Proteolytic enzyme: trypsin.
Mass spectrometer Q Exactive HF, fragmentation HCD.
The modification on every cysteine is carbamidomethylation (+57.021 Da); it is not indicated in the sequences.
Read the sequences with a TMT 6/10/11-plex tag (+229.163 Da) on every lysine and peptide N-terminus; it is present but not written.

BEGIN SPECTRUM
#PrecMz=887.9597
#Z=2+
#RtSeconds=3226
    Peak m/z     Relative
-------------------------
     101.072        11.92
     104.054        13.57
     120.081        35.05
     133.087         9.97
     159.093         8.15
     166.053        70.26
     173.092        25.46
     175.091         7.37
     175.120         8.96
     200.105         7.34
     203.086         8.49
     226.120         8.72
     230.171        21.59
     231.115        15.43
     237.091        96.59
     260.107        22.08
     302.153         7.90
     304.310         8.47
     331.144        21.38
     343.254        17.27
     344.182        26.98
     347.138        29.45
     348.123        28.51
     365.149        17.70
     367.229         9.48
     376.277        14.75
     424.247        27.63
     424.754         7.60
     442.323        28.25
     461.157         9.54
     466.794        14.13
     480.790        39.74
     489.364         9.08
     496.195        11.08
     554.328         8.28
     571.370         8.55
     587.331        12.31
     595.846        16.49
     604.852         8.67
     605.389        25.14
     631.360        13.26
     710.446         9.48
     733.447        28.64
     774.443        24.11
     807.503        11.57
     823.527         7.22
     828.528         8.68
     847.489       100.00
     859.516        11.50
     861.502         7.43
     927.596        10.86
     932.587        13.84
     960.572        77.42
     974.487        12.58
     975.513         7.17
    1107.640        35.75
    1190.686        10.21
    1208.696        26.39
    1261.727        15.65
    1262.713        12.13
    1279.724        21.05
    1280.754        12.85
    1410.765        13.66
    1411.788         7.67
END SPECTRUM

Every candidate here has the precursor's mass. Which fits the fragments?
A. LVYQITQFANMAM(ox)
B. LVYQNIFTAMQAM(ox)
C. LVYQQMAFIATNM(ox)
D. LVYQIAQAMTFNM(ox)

It is B, LVYQNIFTAMQAM(ox). Matching b and y ions: 6 for A, 14 for B, 6 for C and 5 for D.

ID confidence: 0.99
Fragment ions:
  166.053 y1
  237.091 y2
  365.149 y3
  496.195 y4
  343.254 b1
  442.323 b2
  605.389 b3
  733.447 b4
  847.489 b5
  960.572 b6
  1107.640 b7
  1208.696 b8
  1279.724 b9
  1410.765 b10
  173.092 y2-64
  347.138 y3-18
  348.123 y3-17
  1190.686 b8-18
  1261.727 b9-18
  1262.713 b9-17
  175.091 AM-28 internal
  200.105 QA internal
  203.086 AM internal
  260.107 MQ internal
  331.144 AMQ internal
  101.072 imm Q
  104.054 imm M
  120.081 imm F
  230.171 cleaved tag